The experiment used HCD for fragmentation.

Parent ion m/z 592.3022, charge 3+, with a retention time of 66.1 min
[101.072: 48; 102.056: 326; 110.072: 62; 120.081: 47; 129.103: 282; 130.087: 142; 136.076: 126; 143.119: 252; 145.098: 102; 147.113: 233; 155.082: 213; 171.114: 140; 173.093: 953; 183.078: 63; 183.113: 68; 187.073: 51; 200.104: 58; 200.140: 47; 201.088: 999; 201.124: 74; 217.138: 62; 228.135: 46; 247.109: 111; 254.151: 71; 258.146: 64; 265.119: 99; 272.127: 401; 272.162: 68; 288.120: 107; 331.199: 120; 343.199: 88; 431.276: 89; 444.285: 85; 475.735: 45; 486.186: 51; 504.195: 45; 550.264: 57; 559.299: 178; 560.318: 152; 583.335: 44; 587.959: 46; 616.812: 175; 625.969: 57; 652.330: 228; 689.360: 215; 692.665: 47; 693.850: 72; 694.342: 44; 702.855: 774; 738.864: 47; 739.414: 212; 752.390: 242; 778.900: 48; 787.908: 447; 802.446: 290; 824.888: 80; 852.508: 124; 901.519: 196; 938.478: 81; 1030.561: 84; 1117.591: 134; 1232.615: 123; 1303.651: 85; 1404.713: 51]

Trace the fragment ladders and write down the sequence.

Precursor (3+) at m/z 592.3022: neutral mass 1773.885 Da.

y series, C-terminal end first, starting from the mass of water plus a proton (19.018):
y1 147.113: +128.095 = K
y3 431.276: +284.163 = a gap, perhaps Q + R
y4 560.318: +129.042 = E
y5 689.360: +129.042 = E
y6 802.446: +113.086 = L/I
y7 901.519: +99.073 = V
y8 1030.561: +129.042 = E
y9 1117.591: +87.030 = S
y10 1232.615: +115.024 = D
y11 1303.651: +71.036 = A
y12 1404.713: +101.062 = T
End of the y ladder to MH+: 370.18 = a gap of unknown composition

b-ion series, N-terminus onward, starting at 1.007 (a proton):
b2 201.088: +200.081 = a gap, perhaps A + E
b3 272.127: +71.039 = A

The complement of y 1404.713 lies 99.06 from b 272.127: V

Sequence with mass gaps: (200.081 Da)AVTADSEVLEE(284.163 Da)K. Any L could be I.

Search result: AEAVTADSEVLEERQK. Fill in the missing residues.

Gap 200.081 -> AE (200.080)
Gap 284.163 -> RQ (284.160)
Its calculated mass is 1773.874 Da, and the precursor gives 1773.885.

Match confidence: high, 99%
Matched peaks:
* 101.072 = imm. Q
* 102.056 = imm. E
* 129.103 = y1-H2O
* 130.087 = y1-NH3
* 143.119 = AV-CO internal
* 147.113 = y1
* 171.114 = AV internal
* 173.093 = a2
* 183.078 = b2-H2O
* 183.113 = VT-H2O internal
* 187.073 = AD internal
* 201.088 = b2
* 201.124 = VT internal
* 254.151 = AVT-H2O internal
* 258.146 = y2-NH3
* 272.127 = b3
* 272.162 = AVT internal
* 288.120 = TAD internal
* 343.199 = AVTA internal
* 431.276 = y3
* 559.299 = y9^2
* 560.318 = y4
* 616.812 = y10^2
* 652.330 = y11^2
* 689.360 = y5
* 693.850 = y12-H2O^2
* 694.342 = y12-NH3^2
* 702.855 = y12^2
* 752.390 = y13^2
* 778.900 = y14-H2O^2
* 787.908 = y14^2
* 802.446 = y6
* 901.519 = y7
* 1030.561 = y8
* 1117.591 = y9
* 1232.615 = y10
* 1303.651 = y11
* 1404.713 = y12